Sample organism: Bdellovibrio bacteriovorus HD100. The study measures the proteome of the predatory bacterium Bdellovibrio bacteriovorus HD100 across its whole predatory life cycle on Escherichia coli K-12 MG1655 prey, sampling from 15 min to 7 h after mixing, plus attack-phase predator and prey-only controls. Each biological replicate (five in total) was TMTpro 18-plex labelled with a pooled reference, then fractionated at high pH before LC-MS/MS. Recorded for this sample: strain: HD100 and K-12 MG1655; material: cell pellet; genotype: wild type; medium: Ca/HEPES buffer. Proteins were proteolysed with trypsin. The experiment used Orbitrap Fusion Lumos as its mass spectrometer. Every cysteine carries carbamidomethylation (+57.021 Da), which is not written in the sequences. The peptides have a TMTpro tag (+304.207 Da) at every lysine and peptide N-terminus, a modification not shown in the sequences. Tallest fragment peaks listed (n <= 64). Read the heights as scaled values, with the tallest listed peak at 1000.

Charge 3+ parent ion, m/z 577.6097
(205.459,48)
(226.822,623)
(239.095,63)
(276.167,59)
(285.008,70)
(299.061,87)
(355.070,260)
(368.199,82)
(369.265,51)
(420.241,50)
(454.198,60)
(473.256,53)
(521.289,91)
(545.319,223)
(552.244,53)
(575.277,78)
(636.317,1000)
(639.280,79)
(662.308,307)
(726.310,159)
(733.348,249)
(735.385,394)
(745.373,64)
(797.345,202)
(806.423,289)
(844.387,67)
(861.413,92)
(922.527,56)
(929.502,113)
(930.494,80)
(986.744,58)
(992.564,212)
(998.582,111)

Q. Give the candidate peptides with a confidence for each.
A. DTDVAQASSEM[+15.9949]TR (prob. 99%)

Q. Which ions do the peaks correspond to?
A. 276.17: y2, 420.24: b1, 454.20: y8-H2O^2, 521.29: b2, 552.24: y4, 575.28: y5-CH4SO, 636.32: b3, 639.28: y5, 662.31: y6-CH4SO, 726.31: y6, 733.35: y7-CH4SO, 735.39: b4, 797.35: y7, 806.42: b5

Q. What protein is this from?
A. Flagellin (fliC5, Q6H8R3), residues 238 to 250; number of other genes with the same peptide: 2.

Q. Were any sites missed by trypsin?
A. No, none.